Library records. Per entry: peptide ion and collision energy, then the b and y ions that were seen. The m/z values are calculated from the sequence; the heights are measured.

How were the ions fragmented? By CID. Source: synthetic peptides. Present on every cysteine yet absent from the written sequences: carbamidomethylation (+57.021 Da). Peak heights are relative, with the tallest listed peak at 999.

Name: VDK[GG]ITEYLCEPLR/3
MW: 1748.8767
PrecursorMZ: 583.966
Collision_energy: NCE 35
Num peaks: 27
175.12 20 y1
215.10 20 b2
337.67 200 y5²⁺
385.26 290 y3
394.21 150 y6²⁺
400.71 20 b6²⁺
457.24 50 b3
475.74 210 y7²⁺
482.24 100 b7²⁺
514.30 330 y4
538.78 270 b8²⁺
540.26 60 y8²⁺
570.32 110 b4
590.79 10 y9²⁺
618.80 130 b9²⁺
647.33 50 y10²⁺
671.37 50 b5
674.33 999 y5
683.32 100 b10²⁺
768.40 140 y11²⁺
787.41 160 y6
788.39 90 b12²⁺
800.41 120 b6
825.91 50 y12²⁺
950.48 50 y7
963.48 180 b7
1076.56 70 b8

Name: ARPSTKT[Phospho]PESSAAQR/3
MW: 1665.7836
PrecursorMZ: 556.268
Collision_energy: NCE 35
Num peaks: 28
175.12 20 y1
228.15 140 b2
303.18 40 y2
310.16 120 y6²⁺
321.19 50 b6²⁺
374.21 80 y3
411.70 150 b7²⁺
412.23 80 b4
423.21 999 y8²⁺
445.25 120 y4
460.22 20 b8²⁺
513.28 130 b5
524.74 280 b9²⁺
532.28 300 y5
568.26 30 b10²⁺
577.76 20 y10²⁺
611.78 10 b11²⁺
619.32 689 y6
628.29 20 y11²⁺
641.37 979 b6
647.30 20 b12²⁺
671.80 140 y12²⁺
682.81 20 b13²⁺
720.33 350 y13²⁺
746.84 30 b14²⁺
748.36 100 y7
822.39 30 b7
845.41 470 y8

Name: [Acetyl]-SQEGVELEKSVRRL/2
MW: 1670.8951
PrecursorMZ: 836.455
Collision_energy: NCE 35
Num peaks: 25
258.11 50 b2
288.20 60 y2
387.15 100 b3
444.17 460 b4
500.82 250 y8²⁺
543.24 210 b5
565.34 40 y9²⁺
614.87 60 y10²⁺
630.40 40 y5
643.38 589 y11²⁺
672.28 110 b6
692.86 20 b12²⁺
707.90 70 y12²⁺
758.50 270 y6
770.91 999 b13²⁺
771.93 190 y13²⁺
785.37 50 b7
887.54 50 y7
914.41 20 b8
1000.63 60 y8
1042.51 10 b9
1129.67 50 y9
1228.61 20 b11
1285.76 20 y11
1384.71 130 b12

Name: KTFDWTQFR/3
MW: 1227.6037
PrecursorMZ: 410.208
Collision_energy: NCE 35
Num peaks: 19
175.12 22 y1
225.63 130 y3²⁺
230.15 43 b2
276.15 304 y4²⁺
322.19 413 y2
339.67 478 b5²⁺
369.19 65 y5²⁺
377.22 43 b3
390.19 673 b6²⁺
426.70 22 y6²⁺
450.25 999 y3
454.22 195 b7²⁺
492.25 130 b4
500.24 22 y7²⁺
527.75 22 b8²⁺
550.76 43 y8²⁺
551.29 369 y4
678.32 217 b5
779.37 65 b6

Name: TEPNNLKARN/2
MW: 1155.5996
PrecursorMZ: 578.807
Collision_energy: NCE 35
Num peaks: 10
231.10 20 b2
360.20 20 y3
463.76 999 y8²⁺
488.29 30 y4
512.78 50 b9²⁺
528.28 10 y9²⁺
556.24 30 b5
601.38 10 y5
715.42 10 y6
926.52 90 y8

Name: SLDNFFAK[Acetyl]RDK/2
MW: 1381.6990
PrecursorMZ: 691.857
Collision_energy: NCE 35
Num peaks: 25
201.12 20 b2
262.14 50 y2
316.15 40 b3
330.20 10 y5²⁺
403.73 40 y6²⁺
418.24 180 y3
430.19 50 b4
477.26 60 y7²⁺
534.29 999 y8²⁺
561.29 20 b9²⁺
577.26 140 b5
588.35 240 y4
591.80 589 y9²⁺
618.80 20 b10²⁺
648.34 90 y10²⁺
659.38 509 y5
724.33 20 b6
795.37 20 b7
806.45 759 y6
953.52 250 y7
965.47 20 b8
1067.56 100 y8
1121.57 80 b9
1182.59 150 y9
1236.60 220 b10

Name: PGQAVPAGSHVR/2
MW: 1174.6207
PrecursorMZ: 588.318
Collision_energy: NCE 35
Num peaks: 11
283.14 100 b3
354.18 150 b4
453.25 310 b5
511.28 20 y10²⁺
539.79 10 y11²⁺
555.30 20 y5
626.34 10 y6
723.39 999 y7
822.46 70 y8
893.50 50 y9
1001.52 10 b11

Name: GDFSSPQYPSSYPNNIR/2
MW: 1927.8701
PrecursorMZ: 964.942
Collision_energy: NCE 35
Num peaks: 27
402.25 10 y3
494.19 20 b5
516.29 20 y4
524.26 30 y9²⁺
605.80 20 y10²⁺
613.34 340 y5
669.83 10 y11²⁺
718.35 360 y12²⁺
719.30 80 b7
761.87 70 y13²⁺
776.40 100 y6
805.38 60 y14²⁺
863.44 70 y7
878.92 50 y15²⁺
882.36 380 b8
936.43 509 y16²⁺
950.47 50 y8
1047.52 999 y9
1066.45 40 b10
1153.48 60 b11
1210.59 190 y10
1316.54 170 b12
1338.64 30 y11
1413.60 30 b13
1435.70 250 y12
1522.73 30 y13
1754.77 40 b16

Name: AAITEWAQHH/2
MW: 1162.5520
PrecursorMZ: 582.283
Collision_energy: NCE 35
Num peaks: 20
256.17 80 b3
293.14 50 y2
339.66 80 y5²⁺
357.21 110 b4
404.18 120 y6²⁺
421.19 110 y3
454.70 599 y7²⁺
486.26 120 b5
492.23 340 y4
504.75 40 b9²⁺
511.25 999 y8²⁺
546.76 120 y9²⁺
672.34 110 b6
678.31 669 y5
743.37 140 b7
807.35 380 y6
871.43 40 b8
908.40 539 y7
1008.49 170 b9
1021.48 50 y8

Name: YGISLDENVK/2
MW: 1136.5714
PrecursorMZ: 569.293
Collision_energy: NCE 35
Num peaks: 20
221.09 135 b2
246.18 17 y2
334.18 152 b3
359.19 34 y6²⁺
360.22 34 y3
402.71 169 y7²⁺
421.21 152 b4
459.25 186 y8²⁺
487.76 51 y9²⁺
489.27 135 y4
534.29 152 b5
604.29 474 y5
649.32 85 b6
717.38 372 y6
778.36 34 b7
804.41 999 y7
892.40 17 b8
917.49 119 y8
974.52 119 y9
991.47 68 b9

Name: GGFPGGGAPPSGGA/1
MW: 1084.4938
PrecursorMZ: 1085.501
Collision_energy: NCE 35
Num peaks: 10
388.18 140 y5
473.21 10 b6
601.27 20 b8
670.32 150 y9
698.33 490 b9
727.34 999 y10
795.38 20 b10
882.41 80 b11
939.43 70 b12
996.45 180 b13

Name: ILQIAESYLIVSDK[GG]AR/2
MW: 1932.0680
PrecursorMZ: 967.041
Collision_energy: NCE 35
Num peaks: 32
355.23 80 b3
468.32 50 b4
488.29 180 y3
508.30 20 y8²⁺
539.36 80 b5
589.83 20 y9²⁺
603.32 280 y4
668.40 80 b6
690.35 999 y5
697.87 20 y11²⁺
733.39 10 y12²⁺
755.43 70 b7
789.42 899 y6
789.93 270 y13²⁺
844.47 50 b14²⁺
853.96 120 y14²⁺
879.99 30 b15²⁺
902.51 669 y7
910.50 270 y15²⁺
918.49 200 b8
1015.59 490 y8
1031.58 360 b9
1144.66 290 b10
1178.65 260 y9
1243.73 210 b11
1265.68 330 y10
1330.76 50 b12
1394.73 240 y11
1445.79 10 b13
1465.76 220 y12
1578.85 100 y13
1758.96 30 b15

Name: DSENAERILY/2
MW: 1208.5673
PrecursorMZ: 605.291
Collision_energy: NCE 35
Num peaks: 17
182.08 70 y1
295.17 120 y2
401.67 40 b7²⁺
408.25 20 y3
446.15 10 b4
458.21 350 b8²⁺
504.26 20 y8²⁺
514.75 999 b9²⁺
517.19 40 b5
564.35 40 y4
646.23 20 b6
693.39 50 y5
764.43 20 y6
802.33 80 b7
878.47 20 y7
915.42 440 b8
1028.50 370 b9